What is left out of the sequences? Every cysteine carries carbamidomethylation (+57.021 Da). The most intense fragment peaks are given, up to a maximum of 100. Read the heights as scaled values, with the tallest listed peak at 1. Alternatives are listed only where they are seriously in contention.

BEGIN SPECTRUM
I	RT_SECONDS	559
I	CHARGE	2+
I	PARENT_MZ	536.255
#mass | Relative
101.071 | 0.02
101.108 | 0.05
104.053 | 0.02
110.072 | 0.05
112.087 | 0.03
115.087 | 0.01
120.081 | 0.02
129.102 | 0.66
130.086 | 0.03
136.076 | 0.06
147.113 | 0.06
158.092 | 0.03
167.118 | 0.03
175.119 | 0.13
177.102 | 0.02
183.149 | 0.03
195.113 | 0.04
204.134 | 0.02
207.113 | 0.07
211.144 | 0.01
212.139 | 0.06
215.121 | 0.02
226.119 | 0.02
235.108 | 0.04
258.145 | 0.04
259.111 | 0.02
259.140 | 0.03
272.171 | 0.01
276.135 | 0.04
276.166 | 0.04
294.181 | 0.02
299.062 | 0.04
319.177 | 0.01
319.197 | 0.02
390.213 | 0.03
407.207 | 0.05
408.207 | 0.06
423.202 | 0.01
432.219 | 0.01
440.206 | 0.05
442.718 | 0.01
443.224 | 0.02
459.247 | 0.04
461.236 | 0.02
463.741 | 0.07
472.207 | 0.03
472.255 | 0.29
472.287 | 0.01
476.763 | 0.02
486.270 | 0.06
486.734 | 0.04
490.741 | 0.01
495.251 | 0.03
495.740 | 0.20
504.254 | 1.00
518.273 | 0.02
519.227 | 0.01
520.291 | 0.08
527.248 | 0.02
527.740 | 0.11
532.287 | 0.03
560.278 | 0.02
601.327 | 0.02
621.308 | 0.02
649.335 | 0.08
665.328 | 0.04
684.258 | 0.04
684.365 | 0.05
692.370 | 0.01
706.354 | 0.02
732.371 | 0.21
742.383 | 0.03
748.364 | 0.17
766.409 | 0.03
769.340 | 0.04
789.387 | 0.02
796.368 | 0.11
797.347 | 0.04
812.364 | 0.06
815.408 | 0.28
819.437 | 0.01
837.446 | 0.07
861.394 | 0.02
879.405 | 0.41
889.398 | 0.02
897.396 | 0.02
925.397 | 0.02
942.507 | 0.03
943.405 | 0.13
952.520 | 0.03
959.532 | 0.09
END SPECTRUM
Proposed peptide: KM(+15.99)M(+15.99)EIMTR
Confidence in the match: 99%
Modified residues: oxidation on M2 and oxidation on M3
Molecular formula: C42H78N12O14S3
Calculated monoisotopic mass: 1070.4923 Da
Matched intensity: 44%
Cleavages seen: 7 of 7
From protein: Small ribosomal subunit protein eS1 (RPS3A, P61247)
Location: 167-174
Protein's organism: Homo sapiens
Identified fragments: a1 101.11, Imm-M 104.05, Imm-R-NH3 112.09, y1-NH3 158.09, y1 175.12, b2-CH4SO 212.14, b2-NH3 259.11, y2-NH3 259.14, b2 276.14, y2 276.17, y3 407.21, y7-CH4SO^2 440.21, y7^2 472.21, parent-CH4SO^2 504.25, y4 520.29, parent-H2O^2 527.25, parent-NH3^2 527.74, y5 649.34, y6-CH4SO 732.37, y6 796.37, y7-CH4SO 879.41, b7 897.40, y7-H2O 925.40, y7 943.41

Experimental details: Organism: Homo sapiens. Sample conditions: material: right atrium biopsy; clinical group: mitral valve regurgitation; fraction: 7. Proteins were subjected to digestion with trypsin. Instrument = Q Exactive; fragmentation = HCD.